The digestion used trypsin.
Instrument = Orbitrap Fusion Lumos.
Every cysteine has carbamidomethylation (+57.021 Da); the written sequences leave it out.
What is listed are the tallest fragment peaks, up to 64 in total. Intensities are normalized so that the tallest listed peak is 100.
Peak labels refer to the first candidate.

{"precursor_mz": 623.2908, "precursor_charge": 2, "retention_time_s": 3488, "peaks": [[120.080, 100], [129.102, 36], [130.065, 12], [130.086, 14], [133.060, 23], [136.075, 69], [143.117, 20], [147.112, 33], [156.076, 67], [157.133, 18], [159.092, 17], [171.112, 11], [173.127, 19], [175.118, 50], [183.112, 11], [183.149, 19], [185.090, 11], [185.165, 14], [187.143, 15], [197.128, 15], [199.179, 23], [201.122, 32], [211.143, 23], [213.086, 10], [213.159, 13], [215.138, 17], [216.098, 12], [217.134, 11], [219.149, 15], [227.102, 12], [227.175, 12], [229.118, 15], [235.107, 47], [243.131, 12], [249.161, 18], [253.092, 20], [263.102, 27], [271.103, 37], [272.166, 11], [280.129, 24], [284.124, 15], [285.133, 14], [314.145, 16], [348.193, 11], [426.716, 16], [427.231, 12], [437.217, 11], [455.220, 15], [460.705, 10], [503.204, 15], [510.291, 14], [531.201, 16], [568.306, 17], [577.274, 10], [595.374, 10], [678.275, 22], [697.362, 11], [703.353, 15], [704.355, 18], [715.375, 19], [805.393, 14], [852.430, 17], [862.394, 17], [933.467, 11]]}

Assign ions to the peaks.
156.076 -> y1 | 271.103 -> y2 | 455.220 -> y4 | 568.306 -> y5 | 715.375 -> y6 | 852.430 -> y7 | 426.716 -> y7++ | 263.102 -> b2 | 531.201 -> b4 | 678.275 -> b5 | 862.394 -> b7 | 253.092 -> y2-H2O | 437.217 -> y4-H2O | 697.362 -> y6-H2O | 235.107 -> a2 | 503.204 -> a4 | 120.080 -> immonium F

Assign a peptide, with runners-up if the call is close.
DFMHFLAIDH, very high

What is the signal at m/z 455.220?
The ion y4 gives the peak at m/z 455.220; it corresponds to the last 4 residues (AIDH), charge 1+.